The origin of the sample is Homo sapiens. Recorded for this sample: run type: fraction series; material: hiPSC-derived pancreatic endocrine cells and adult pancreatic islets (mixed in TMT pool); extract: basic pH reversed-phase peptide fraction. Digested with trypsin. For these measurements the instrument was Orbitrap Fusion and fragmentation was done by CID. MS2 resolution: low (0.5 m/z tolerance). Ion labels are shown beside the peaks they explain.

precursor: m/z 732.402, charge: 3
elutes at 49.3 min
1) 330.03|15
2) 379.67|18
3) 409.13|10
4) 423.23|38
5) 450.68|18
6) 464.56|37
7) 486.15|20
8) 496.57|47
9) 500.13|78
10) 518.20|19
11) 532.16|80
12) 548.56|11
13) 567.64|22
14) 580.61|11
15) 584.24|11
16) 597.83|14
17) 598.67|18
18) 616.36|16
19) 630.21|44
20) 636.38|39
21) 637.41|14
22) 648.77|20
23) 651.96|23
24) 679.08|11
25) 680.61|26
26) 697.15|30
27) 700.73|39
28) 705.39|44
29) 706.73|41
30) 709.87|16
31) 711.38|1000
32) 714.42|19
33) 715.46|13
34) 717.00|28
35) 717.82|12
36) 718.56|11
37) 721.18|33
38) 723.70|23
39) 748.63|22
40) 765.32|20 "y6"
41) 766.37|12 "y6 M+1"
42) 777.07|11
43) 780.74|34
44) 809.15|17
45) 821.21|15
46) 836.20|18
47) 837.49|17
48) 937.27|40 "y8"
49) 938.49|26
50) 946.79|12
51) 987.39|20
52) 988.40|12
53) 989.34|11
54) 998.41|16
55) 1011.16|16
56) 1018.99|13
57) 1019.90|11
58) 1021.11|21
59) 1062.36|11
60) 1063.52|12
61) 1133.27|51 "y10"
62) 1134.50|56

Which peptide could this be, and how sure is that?
[+229.1629]-K[+229.1629]VASM[+15.9949]APVTAEGFQER 0.99

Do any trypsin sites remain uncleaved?
1, namely after K1.

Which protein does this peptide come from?
Cytoplasmic 60S subunit biogenesis factor ZNF622 (ZNF622, Q969S3), residues 35 to 50.

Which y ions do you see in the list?
y6, y8 and y10.